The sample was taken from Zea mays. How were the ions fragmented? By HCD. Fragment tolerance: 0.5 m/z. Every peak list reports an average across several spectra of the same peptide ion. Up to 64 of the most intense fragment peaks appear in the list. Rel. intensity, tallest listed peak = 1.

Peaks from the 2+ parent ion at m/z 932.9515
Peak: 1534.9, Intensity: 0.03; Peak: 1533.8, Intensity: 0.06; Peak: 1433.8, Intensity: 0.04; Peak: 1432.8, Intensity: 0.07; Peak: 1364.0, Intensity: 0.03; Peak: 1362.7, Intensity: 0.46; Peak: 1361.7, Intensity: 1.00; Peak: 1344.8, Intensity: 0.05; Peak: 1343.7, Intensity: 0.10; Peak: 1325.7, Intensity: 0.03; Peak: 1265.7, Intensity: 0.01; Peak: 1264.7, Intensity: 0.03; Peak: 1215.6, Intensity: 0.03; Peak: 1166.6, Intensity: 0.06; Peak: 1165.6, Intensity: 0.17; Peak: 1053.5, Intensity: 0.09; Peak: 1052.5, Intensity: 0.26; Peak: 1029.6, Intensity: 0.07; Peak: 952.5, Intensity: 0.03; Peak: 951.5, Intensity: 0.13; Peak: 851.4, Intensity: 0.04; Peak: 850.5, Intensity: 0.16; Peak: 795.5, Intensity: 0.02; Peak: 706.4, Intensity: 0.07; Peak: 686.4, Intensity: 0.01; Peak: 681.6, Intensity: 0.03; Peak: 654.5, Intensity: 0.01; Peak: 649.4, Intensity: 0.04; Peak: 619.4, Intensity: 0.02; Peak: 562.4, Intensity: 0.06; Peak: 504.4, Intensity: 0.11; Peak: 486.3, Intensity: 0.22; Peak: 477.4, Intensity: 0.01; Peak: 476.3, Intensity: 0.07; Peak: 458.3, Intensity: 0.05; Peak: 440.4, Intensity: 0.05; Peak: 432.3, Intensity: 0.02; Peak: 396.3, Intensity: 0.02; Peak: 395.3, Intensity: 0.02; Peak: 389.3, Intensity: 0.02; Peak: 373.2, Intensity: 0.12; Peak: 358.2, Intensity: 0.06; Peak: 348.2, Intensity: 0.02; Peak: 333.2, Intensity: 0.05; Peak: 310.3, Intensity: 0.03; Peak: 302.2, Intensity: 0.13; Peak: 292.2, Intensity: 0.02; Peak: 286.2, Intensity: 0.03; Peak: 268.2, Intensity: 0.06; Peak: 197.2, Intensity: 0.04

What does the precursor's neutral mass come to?
The m/z less the proton mass (1.00728), all multiplied by 2, is 1863.888 Da.

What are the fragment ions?
m/z 333.2: y3
m/z 486.3: b5-H2O
m/z 504.4: b5
m/z 562.4: y6
m/z 649.4: y7
m/z 681.6: y15²⁺
m/z 706.4: y8
m/z 795.5: b8-H2O
m/z 850.5: y10
m/z 851.4: y10 isotope
m/z 951.5: y11
m/z 952.5: y11 isotope
m/z 1052.5: y12
m/z 1053.5: y12 isotope
m/z 1165.6: y13
m/z 1166.6: y13 isotope
m/z 1264.7: y14
m/z 1265.7: y14 isotope
m/z 1343.7: y15-H2O
m/z 1361.7: y15
m/z 1362.7: y15 isotope
m/z 1432.8: y16
m/z 1433.8: y16 isotope
m/z 1533.8: y17
m/z 1534.9: y17 isotope

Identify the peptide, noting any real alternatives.
IAM[+15.9949]TAPVITTGSGSGGDGEK, very strong

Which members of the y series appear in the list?
y3, y6, y7, y8, y10, y11, y12, y13, y14, y15, y16 and y17.